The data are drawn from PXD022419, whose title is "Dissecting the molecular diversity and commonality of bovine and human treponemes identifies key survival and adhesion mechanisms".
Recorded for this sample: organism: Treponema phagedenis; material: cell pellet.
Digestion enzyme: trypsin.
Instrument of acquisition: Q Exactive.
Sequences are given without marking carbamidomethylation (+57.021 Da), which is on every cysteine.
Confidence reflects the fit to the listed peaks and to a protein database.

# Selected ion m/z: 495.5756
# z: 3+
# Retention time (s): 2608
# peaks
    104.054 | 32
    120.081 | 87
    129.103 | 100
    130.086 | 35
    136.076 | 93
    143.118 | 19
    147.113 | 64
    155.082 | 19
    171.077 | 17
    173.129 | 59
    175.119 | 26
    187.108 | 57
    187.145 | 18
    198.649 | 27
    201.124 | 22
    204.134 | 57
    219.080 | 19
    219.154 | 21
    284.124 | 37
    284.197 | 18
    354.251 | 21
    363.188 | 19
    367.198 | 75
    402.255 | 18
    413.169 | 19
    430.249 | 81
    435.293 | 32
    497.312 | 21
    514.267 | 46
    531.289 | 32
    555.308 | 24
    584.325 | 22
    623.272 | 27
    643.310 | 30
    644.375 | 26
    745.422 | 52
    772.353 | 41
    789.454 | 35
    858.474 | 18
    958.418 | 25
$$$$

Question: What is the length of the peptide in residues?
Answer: Length: 13 residues.

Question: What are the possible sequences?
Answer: KMGIPGEEEFYGK
Certainty: 99%

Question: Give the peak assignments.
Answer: [(147.11, "y1 +K"), (204.13, "y2 +G"), (367.20, "y3 +Y"), (514.27, "y4 +F"), (643.31, "y5 +E"), (772.35, "y6 +E"), (958.42, "y8 +GE"), (430.25, "b4"), (584.33, "b6 +PG"), (129.10, "y1-H2O"), (130.09, "y1-NH3"), (187.11, "y2-NH3"), (402.26, "a4"), (155.08, "int PG"), (284.12, "int PGE"), (413.17, "int PGEE"), (104.05, "imm M"), (120.08, "imm F"), (136.08, "imm Y")]

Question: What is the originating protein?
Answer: Thioredoxin reductase (trxB, A0A0B7GWQ5, Treponema phagedenis), residues 117 to 129.

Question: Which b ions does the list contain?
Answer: b4 and b6.

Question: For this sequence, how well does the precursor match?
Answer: From the calculated m/z, 495.5745, an error of +2.2 ppm follows.